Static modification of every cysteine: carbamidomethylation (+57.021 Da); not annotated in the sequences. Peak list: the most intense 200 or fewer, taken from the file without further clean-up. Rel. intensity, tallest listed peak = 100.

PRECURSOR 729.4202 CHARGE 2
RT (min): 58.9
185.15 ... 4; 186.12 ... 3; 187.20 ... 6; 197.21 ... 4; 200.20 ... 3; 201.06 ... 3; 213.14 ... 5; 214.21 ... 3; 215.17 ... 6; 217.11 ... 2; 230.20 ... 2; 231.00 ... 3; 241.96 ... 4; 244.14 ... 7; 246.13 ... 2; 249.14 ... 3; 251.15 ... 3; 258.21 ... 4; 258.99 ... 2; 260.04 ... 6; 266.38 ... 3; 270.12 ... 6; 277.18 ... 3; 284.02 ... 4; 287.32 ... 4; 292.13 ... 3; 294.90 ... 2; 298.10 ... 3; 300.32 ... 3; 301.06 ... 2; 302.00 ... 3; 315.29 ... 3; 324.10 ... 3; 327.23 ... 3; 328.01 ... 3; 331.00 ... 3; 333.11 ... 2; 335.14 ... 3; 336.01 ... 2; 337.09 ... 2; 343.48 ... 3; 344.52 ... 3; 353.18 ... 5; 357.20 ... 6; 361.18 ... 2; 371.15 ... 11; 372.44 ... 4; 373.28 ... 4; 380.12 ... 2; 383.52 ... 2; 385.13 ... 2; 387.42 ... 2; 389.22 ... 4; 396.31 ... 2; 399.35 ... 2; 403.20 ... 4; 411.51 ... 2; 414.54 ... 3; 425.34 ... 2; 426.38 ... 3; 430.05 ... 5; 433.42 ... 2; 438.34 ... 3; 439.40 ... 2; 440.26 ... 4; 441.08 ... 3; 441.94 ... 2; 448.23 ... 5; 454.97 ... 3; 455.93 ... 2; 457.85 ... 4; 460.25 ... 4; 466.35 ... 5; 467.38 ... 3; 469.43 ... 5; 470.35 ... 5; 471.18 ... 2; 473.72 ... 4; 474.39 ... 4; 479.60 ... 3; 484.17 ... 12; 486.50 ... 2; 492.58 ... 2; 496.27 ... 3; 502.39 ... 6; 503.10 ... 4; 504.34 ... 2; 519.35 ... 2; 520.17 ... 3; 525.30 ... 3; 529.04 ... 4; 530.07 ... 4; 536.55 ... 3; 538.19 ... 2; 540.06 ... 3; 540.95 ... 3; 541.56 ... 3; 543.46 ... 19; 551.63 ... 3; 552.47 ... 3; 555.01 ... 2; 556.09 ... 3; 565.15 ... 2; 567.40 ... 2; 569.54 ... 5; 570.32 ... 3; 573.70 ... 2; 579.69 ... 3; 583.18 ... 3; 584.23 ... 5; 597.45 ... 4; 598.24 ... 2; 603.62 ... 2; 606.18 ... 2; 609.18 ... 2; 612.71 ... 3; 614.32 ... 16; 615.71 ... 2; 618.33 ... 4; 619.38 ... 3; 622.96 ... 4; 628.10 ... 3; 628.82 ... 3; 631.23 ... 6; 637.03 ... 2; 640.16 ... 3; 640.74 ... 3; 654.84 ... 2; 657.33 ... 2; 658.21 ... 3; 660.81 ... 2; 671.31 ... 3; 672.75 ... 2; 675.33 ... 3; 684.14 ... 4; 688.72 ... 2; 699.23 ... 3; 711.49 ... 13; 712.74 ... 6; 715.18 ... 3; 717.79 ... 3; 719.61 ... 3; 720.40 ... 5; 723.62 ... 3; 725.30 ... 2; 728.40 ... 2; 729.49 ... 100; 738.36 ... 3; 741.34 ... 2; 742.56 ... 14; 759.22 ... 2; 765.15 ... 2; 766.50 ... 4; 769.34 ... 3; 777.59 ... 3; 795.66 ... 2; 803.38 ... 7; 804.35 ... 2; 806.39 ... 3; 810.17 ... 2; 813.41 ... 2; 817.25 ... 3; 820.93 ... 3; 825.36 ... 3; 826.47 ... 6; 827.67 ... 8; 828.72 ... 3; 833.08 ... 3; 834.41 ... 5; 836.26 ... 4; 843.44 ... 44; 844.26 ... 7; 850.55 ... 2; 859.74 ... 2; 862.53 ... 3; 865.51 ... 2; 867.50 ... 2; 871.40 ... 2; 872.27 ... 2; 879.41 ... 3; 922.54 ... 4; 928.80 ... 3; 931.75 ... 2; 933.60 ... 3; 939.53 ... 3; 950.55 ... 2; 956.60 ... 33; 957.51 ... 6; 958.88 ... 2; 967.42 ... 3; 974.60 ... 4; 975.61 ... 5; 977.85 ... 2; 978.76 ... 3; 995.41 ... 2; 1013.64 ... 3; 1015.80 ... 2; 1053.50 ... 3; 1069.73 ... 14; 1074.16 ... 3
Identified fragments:
246.13 → y2
543.46 → y5
614.32 → y6
742.56 → y7
843.44 → y8
956.60 → y9
1069.73 → y10
215.17 → b2
389.22 → b4
502.39 → b5
197.21 → b2-H2O
371.15 → b4-H2O
187.20 → a2
474.39 → a5
720.40 → parent-H2O++
844.26 → y8 isotope
957.51 → y9 isotope
First choice: LTSSLITQAPISAR
Est. probability: 99%
Modifications: none; Molecular formula: C63H112N18O21; Theoretical neutral mass: 1456.8249 Da; Precursor error: +0.6 ppm; Share of listed intensity explained: 23%; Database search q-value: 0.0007; Protein's organism: Mus musculus; Observed mass: 1456.826 Da; Residues whose order the peaks leave open: L1-T2, P10-S12, A13-R14

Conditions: The sample material stems from Mus musculus. Conditions of this sample: material: oncogene-expressing (E1A, HRas G12V) mouse embryonic fibroblasts; genotype: Rnf144b knockdown (shRNA); medium: DMEM with 10% FBS. The protease here was trypsin. Spectra were recorded on Orbitrap Eclipse using HCD fragmentation. Expect fragment mass errors of up to 0.5 m/z.